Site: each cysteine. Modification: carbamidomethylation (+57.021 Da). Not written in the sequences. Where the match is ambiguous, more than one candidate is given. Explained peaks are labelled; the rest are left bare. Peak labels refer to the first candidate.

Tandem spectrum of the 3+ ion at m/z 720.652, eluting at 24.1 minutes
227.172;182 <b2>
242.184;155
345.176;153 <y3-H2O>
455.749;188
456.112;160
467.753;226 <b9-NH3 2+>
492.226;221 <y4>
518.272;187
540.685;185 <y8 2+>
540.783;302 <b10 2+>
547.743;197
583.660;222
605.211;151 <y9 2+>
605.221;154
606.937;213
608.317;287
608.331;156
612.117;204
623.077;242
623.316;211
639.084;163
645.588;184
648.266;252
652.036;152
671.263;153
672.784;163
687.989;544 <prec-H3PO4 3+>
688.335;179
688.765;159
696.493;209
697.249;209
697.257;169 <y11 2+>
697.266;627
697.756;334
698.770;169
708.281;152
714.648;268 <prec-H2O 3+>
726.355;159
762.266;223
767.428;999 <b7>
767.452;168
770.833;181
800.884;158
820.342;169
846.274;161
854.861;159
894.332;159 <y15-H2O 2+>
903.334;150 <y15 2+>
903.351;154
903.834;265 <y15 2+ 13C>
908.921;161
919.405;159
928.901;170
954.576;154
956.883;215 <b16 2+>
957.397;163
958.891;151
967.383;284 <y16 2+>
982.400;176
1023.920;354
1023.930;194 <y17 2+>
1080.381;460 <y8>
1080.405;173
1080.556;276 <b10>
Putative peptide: LLKPGEEPSEY(+79.97)TDEEDTK, probability 60% / LLKPGEEPSEYT(+79.97)DEEDTK, probability 30% / none of these, probability 10%
From protein: Membrane-associated progesterone receptor component 2 (PGRMC2, O15173); Residues: 200-217; Taxon: Homo sapiens; Precursor neutral mass: 2158.934 Da

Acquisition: The sample analysed here came from Homo sapiens. Recorded for this sample: strain: HEK293T; material: cell lysate; extract: TiO2 phosphopeptide enrichment. The digesting enzyme was trypsin.